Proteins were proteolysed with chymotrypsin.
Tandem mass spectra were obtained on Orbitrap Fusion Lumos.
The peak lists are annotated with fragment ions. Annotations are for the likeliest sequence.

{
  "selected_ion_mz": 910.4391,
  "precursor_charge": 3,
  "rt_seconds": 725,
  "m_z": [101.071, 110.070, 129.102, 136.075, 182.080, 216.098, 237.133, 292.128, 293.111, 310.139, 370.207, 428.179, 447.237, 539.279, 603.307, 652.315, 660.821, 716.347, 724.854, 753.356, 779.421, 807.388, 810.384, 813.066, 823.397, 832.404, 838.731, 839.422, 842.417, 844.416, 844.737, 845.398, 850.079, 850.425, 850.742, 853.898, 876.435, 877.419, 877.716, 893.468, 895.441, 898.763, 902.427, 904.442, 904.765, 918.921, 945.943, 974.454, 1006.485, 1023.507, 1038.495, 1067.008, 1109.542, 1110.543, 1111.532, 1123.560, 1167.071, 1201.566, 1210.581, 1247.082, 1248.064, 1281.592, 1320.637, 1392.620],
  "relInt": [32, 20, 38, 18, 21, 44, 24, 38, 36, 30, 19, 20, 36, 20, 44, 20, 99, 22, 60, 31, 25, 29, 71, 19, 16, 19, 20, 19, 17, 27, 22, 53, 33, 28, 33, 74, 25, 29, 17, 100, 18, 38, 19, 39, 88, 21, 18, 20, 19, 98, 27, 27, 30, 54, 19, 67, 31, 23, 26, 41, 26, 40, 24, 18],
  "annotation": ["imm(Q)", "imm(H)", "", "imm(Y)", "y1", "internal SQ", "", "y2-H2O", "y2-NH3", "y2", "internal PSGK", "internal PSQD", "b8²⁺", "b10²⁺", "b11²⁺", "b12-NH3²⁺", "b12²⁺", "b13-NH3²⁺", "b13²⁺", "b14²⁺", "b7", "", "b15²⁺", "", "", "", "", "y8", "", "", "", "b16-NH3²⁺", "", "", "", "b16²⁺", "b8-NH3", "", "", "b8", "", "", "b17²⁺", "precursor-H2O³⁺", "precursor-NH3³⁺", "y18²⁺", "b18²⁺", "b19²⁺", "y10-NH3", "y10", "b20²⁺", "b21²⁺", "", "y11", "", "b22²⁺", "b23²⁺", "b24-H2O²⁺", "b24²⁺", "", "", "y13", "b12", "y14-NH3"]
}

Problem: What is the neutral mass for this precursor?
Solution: Mass (neutral) 2728.295 Da, computed as (m/z − 1.00728) × 3.

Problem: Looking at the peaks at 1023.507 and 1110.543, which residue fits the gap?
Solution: The residue matching the gap of 87.036 is serine (S), residue mass 87.032.

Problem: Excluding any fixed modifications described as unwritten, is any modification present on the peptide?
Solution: No reportable modification.

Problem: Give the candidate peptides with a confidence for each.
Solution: KAHRGTQNPSQDQGNSPSGKGISSQY
Estimated probability: 0.99

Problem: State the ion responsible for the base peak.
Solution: What appears at m/z 893.468 is b8, namely the first 8 residues (KAHRGTQN), charge 1+.

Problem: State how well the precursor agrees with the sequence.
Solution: The m/z calculates to 910.4377, so the error is +1.5 ppm.

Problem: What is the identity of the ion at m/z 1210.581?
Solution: m/z 1210.581: b24²⁺, the first 24 residues (KAHRGTQNPSQDQGNSPSGKGISS), charge 2+.